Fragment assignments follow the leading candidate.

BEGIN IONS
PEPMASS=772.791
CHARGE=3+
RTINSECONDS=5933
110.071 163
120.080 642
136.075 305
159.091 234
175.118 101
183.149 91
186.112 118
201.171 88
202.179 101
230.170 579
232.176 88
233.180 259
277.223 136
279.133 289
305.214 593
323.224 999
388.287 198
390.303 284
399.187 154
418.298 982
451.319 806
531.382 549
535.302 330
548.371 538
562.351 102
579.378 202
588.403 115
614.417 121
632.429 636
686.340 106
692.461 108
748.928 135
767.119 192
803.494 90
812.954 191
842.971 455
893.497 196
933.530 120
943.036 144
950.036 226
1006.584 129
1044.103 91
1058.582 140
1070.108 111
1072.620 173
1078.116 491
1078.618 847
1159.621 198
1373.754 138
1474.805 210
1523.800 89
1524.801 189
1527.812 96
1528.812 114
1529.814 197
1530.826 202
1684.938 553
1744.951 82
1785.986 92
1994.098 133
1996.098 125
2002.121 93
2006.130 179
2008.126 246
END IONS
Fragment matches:
m/z 451.319: y1
m/z 579.378: y2
m/z 692.461: y3
m/z 1058.582: y6
m/z 1159.621: y7
m/z 1373.754: y9
m/z 1474.805: y10
m/z 1684.938: y12
m/z 842.971: y12++
m/z 1785.986: y13
m/z 893.497: y13++
m/z 950.036: y14++
m/z 418.298: b1
m/z 531.382: b2
m/z 632.429: b3
m/z 562.351: y2-NH3
m/z 803.494: y4-NH3
m/z 614.417: b3-H2O
m/z 390.303: a1
m/z 767.119: precursor-NH3+++
m/z 305.214: whole tag
First choice: [TMTpro]-LLTPITTLTSEQIQK[TMTpro] + a sodium ion in place of a proton (+21.982 Da) (site open)
Chance of being right: 90%
Alternatives: nothing close
Source protein: Collagen alpha-3(VI) chain (COL6A3, P12111); Position in protein: 1404-1418

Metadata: Sample from Homo sapiens. Protease for the digest: trypsin. The instrument in this experiment was Orbitrap Exploris 480; ions were fragmented by HCD.